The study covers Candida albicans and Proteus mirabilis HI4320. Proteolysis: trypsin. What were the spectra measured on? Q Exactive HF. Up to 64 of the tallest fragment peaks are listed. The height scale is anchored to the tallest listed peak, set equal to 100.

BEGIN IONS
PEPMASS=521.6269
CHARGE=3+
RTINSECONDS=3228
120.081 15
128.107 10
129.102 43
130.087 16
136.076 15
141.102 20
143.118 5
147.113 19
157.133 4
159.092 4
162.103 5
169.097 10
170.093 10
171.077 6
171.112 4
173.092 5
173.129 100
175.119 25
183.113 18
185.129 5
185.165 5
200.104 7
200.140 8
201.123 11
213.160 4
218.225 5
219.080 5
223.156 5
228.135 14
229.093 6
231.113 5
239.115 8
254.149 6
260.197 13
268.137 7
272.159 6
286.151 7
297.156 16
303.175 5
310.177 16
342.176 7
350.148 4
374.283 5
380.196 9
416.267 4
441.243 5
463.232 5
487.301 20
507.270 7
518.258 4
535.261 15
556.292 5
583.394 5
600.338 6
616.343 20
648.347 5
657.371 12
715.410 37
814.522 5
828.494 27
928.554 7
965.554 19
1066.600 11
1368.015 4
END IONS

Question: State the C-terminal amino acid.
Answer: Arginine (R)

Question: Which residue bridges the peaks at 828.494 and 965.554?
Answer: The match is histidine (H): gap 137.060, residue mass 137.059.

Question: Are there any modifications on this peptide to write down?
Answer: No modification to report.

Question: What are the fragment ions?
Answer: a2+ (173.129), y6+ (715.410), y7+ (828.494), y1+ (175.119), y4+ (487.301), y5+ (616.343), internal-PA-CO (141.102), y8+ (965.554), b2-H2O+ (183.113), internal-PAQ (297.156), internal-PAQTH (535.261), b2+ (201.123), y9+ (1066.600), internal-PA (169.097), internal-TH (239.115), internal-AQ (200.104), y2-NH3+ (286.151), internal-AL (185.129), internal-PAQTHL (648.347), internal-LV-CO (185.165), y2+ (303.175), internal-LV (213.160), internal-AL-CO (157.133)

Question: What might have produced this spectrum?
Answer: TVPAQTHLVEALQR
Assignment confidence: very high, 99%
Also possible: nothing close